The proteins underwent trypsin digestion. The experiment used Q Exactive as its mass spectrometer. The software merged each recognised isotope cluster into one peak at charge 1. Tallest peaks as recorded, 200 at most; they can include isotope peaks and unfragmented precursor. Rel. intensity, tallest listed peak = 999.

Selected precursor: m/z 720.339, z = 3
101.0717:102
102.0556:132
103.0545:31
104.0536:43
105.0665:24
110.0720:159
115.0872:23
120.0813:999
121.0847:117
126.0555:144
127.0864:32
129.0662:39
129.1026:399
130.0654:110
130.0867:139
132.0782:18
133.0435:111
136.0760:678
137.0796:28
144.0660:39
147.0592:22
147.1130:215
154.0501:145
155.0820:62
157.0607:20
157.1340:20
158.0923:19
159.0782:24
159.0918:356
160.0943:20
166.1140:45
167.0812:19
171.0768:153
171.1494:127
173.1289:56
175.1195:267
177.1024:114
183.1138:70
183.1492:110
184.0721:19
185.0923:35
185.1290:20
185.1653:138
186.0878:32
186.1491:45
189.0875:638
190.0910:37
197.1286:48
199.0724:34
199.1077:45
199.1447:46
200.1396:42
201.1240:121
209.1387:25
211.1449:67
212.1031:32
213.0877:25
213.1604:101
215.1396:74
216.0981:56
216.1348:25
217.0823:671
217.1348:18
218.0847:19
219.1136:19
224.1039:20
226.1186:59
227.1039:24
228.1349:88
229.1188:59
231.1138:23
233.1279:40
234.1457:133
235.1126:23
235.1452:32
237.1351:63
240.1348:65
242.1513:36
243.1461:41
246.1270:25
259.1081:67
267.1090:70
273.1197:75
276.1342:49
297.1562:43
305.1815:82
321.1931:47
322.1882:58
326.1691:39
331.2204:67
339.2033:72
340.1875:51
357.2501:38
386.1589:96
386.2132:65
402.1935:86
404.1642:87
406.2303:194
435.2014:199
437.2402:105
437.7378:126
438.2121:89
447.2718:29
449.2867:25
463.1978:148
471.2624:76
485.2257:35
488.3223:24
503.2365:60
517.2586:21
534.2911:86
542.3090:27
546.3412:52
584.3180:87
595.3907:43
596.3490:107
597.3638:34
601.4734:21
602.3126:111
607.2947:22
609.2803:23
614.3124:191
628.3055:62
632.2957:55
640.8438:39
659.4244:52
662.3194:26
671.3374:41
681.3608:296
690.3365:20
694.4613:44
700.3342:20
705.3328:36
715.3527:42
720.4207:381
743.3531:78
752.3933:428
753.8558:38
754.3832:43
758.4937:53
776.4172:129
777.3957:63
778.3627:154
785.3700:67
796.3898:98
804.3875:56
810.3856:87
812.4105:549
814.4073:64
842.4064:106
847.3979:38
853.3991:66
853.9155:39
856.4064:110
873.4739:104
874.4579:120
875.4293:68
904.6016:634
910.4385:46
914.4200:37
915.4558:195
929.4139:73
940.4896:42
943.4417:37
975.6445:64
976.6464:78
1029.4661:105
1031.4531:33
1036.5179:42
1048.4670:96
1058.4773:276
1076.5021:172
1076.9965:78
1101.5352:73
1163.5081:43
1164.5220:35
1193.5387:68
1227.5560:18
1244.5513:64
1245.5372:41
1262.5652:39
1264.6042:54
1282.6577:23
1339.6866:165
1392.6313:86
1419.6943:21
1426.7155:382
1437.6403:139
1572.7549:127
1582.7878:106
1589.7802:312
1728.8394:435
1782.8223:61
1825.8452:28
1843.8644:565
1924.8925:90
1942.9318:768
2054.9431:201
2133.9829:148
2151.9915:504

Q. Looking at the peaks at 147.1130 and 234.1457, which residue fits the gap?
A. The two peaks differ by 87.0327; this matches serine (S), residue mass 87.0320.

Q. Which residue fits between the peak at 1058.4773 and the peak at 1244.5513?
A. Spacing 186.0740 -> tryptophan (W), residue mass 186.0793.

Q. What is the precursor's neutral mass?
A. Subtract 1.00728 from the m/z and multiply the result by 3: 2157.995 Da.

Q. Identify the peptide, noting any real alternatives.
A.
1. SEVDNERVEWYAFQTASK (99%)

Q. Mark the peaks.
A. 120.0813 -> imm. F | 1942.9318 -> y16 | 136.0760 -> imm. Y | 217.0823 -> b2 | 189.0875 -> a2 | 1843.8644 -> y15 | 1728.8394 -> y14 | 752.3933 -> y7 | 129.1026 -> y1-H2O | 159.0918 -> imm. W | 681.3608 -> y6 | 1058.4773 -> b9 | 147.1130 -> y1 | 2054.9431 -> y17-NH3 | 915.4558 -> y8 | 406.2303 -> y4 | 130.0867 -> y1-NH3 | 234.1457 -> y2 | 102.0556 -> imm. E | 201.1240 -> int. EV-CO | 121.0847 -> imm. F isotope | 856.4064 -> y14-NH3^2+ | 101.0717 -> imm. Q | 534.2911 -> y5 | 305.1815 -> y3 | 1101.5352 -> y9 | 1244.5513 -> b10 | 229.1188 -> int. EV | 276.1342 -> int. FQ | 190.0910 -> a2 isotope | 199.0724 -> b2-H2O | 137.0796 -> imm. Y isotope | 1825.8452 -> y15-H2O | 216.1348 -> y2-H2O | 159.0782 -> int. AS | 517.2586 -> y5-NH3 | 160.0943 -> imm. W isotope | 218.0847 -> b2 isotope | 219.1136 -> int. AF

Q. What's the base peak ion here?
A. For m/z 120.0813, the assignment is imm. F: the immonium ion of phenylalanine.